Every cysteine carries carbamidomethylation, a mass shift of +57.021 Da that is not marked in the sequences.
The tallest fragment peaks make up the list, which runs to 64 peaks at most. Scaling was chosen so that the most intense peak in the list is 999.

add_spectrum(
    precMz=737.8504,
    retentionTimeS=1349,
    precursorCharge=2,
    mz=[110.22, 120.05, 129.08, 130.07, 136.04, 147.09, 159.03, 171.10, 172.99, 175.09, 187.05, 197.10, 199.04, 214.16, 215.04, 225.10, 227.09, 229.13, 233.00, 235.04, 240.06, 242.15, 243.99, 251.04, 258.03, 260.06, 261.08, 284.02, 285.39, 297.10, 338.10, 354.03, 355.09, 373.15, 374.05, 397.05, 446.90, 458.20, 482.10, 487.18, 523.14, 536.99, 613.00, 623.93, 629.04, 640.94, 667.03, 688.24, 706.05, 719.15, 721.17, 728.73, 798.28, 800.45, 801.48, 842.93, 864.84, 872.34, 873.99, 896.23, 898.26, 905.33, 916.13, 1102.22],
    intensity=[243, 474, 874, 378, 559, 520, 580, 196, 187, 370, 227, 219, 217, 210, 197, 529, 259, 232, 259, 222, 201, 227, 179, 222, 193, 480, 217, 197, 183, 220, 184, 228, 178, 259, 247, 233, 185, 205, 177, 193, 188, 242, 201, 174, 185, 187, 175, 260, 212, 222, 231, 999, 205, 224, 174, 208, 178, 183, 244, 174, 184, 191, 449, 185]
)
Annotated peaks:
- 120.05: immonium F
- 129.08: y1-H2O
- 147.09: y1
- 159.03: immonium W
- 225.10: b2
- 242.15: y2-H2O
- 260.06: y2
- 373.15: y3
- 397.05: b4
- 688.24: y5
- 728.73: prec-H2O^2
- 898.26: b8-H2O
- 916.13: b8
- 1102.22: b9
Plausible peptides:
* HSGDFENEWLLK - very high, 99%
Calculated monoisotopic mass: 1473.6888 Da; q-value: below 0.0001

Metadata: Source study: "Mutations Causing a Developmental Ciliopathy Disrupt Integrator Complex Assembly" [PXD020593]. The study covers Drosophila melanogaster and Homo sapiens. Sample details: strain: S2. Digest: trypsin. Spectrometer: Orbitrap Fusion. MS2 resolution: low (0.5 m/z tolerance).